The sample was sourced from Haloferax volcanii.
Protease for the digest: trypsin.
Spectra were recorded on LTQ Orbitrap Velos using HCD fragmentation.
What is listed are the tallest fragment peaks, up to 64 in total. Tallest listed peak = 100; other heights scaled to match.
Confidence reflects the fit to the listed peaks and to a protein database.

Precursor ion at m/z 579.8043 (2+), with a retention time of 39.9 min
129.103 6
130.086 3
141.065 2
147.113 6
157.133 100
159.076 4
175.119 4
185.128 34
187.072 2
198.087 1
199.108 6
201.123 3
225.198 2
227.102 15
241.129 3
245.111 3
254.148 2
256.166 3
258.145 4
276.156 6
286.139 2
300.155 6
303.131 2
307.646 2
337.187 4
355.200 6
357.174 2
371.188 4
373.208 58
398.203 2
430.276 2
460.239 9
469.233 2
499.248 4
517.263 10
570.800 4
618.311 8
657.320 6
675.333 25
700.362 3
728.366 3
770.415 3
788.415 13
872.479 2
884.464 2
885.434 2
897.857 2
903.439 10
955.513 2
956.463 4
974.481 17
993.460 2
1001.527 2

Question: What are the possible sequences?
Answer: AIADLGTGSPEK (secure)

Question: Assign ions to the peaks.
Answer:
ion	m/z
y1-H2O	129.103
y1-NH3	130.086
GT-H2O internal	141.065
y1	147.113
a2	157.133
GT internal	159.076
b2	185.128
AD internal	187.072
PE-CO internal	199.108
PE internal	227.102
b3	256.166
y2-H2O	258.145
y2	276.156
DLG internal	286.139
IAD internal	300.155
GTGS internal	303.131
y3-H2O	355.200
ADLG internal	357.174
b4	371.188
y3	373.208
y4	460.239
y5-H2O	499.248
y5	517.263
prec-H2O(2+)	570.800
y6	618.311
y7-H2O	657.320
y7	675.333
y8-H2O	770.415
y8	788.415
y9-H2O	885.434
y9	903.439
y10-H2O	956.463
y10	974.481

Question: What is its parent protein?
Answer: Lrp/AsnC family transcriptional regulator (FQA18_02725, A0A558GEG8), residues 11 to 22.

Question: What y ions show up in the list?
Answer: y1, y2, y3, y4, y5, y6, y7, y8, y9 and y10.

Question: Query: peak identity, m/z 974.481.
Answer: The ion y10 accounts for m/z 974.481: the last 10 residues (ADLGTGSPEK), charge 1+.